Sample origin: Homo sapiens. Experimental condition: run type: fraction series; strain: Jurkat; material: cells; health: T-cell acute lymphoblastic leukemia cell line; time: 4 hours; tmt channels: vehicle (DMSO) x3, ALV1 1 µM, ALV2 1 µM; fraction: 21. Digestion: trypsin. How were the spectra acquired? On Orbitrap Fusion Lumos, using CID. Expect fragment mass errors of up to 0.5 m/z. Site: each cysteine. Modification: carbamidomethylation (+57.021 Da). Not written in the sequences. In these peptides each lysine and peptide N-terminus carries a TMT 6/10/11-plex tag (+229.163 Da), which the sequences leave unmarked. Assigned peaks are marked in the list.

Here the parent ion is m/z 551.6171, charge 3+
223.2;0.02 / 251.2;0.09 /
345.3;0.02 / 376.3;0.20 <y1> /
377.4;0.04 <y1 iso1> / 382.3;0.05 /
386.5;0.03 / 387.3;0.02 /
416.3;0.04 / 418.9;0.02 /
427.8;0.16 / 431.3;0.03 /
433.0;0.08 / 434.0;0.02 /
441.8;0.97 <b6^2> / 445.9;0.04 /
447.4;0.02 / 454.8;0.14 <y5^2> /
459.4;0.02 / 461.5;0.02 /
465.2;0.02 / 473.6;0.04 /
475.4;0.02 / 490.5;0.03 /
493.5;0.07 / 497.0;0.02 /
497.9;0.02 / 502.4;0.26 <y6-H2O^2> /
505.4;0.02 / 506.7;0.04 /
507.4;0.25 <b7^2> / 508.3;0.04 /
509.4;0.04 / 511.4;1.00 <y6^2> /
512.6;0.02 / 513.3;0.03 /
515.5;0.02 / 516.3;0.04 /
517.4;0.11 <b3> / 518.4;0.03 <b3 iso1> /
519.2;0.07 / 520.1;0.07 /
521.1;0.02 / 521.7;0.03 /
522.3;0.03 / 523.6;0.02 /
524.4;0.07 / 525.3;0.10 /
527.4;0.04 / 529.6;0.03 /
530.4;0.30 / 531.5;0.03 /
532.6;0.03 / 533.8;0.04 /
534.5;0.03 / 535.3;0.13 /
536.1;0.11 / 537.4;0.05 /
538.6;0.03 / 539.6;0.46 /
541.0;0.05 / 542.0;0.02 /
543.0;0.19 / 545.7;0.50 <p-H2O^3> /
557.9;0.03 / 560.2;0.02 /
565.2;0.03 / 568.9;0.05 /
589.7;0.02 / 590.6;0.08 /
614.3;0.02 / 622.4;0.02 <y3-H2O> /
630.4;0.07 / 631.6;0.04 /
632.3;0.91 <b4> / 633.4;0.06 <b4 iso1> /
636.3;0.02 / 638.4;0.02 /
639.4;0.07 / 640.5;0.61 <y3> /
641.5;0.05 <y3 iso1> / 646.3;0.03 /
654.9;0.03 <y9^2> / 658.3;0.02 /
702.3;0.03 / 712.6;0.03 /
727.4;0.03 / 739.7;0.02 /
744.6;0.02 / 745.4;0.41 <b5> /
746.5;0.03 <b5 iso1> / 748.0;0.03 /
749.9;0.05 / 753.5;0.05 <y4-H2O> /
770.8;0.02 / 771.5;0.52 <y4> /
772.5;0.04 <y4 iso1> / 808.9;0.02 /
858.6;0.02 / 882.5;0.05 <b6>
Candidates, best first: {"DGN(+0.98)DLHMTYK": "highly likely"}
Cleavages seen: 7 of 9
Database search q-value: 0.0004
Source protein: DnaJ homolog subfamily A member 2 (DNAJA2, O60884)
Species: Homo sapiens